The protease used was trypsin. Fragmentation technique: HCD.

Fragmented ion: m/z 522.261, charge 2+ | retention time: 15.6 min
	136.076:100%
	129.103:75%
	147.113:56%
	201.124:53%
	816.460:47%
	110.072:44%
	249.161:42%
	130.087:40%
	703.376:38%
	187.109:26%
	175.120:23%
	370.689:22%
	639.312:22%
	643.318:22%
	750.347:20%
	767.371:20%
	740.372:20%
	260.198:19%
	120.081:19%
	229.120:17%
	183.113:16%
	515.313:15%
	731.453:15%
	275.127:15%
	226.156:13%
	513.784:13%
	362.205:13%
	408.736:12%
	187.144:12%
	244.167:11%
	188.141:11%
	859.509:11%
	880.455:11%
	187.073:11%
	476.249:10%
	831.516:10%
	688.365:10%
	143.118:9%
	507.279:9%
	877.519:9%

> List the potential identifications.
YLQYNSGAK
P(correct): 99%

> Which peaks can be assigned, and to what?
147.113 = y(1), 362.205 = y(4), 476.249 = y(5), 639.312 = y(6), 767.371 = y(7), 880.455 = y(8), 129.103 = y(1)-H2O, 130.087 = y(1)-NH3, 201.124 = y(2)-NH3, 750.347 = y(7)-NH3, 249.161 = a(2), 136.076 = immonium Y

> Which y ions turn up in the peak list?
y1, y4, y5, y6, y7 and y8.

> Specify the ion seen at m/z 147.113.
The signal at m/z 147.113 is annotated y(1): the last residue (K), charge 1+.